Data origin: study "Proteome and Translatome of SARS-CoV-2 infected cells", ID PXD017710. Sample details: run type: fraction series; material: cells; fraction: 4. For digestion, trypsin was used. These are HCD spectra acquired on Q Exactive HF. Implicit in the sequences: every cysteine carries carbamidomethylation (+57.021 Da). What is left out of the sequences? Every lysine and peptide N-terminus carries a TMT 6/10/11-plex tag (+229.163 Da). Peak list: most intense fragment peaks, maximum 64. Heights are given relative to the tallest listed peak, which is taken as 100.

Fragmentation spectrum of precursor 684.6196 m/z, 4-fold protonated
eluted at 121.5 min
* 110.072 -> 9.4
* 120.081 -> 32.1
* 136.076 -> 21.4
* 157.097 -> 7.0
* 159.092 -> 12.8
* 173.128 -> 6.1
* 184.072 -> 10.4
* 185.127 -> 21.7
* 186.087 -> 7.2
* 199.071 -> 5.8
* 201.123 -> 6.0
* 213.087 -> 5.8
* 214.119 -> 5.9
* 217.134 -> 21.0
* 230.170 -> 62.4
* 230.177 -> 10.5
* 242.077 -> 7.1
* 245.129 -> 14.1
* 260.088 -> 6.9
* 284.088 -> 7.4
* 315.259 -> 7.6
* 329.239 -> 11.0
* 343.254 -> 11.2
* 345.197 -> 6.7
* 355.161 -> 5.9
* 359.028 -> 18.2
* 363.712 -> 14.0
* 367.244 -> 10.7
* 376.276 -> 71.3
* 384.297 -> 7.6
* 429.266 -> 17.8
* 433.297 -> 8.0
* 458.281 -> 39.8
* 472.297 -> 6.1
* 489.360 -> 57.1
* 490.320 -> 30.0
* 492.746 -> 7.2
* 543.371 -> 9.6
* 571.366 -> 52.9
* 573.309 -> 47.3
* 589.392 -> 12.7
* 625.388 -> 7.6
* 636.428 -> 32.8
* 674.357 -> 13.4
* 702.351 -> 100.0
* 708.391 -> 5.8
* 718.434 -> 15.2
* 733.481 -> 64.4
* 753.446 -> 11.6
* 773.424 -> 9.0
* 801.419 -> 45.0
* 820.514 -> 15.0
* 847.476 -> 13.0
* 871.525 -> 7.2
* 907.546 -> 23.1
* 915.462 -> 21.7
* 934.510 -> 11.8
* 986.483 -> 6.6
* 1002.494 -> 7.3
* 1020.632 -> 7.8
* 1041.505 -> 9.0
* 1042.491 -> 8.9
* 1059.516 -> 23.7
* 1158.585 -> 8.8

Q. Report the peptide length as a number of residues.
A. The peptide is 22 residues long.

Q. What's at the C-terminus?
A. It is lysine (K).

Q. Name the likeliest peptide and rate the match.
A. VEDEVNSGVGQDGSLLSSPFLK
Probability correct: 0.99

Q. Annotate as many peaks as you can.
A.
120.081  imm. F
157.097  int GV
173.128  int SL-CO
186.087  int GQ
201.123  int SL
214.119  int VN
217.134  int PF-CO
230.170  intact tag
242.077  int DGS-H2O
245.129  int PF
260.088  int DGS
329.239  b(1)
367.244  y(4)(2+)
376.276  y(1)
458.281  b(2)
489.360  y(2)
573.309  b(3)
636.428  y(3)
674.357  a(4)
702.351  b(4)
733.481  y(4)
773.424  a(5)
801.419  b(5)
820.514  y(5)
907.546  y(6)
915.462  b(6)
1002.494  b(7)
1020.632  y(7)
1041.505  b(8)-H2O
1042.491  b(8)-NH3
1059.516  b(8)
1158.585  b(9)

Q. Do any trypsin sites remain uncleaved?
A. None.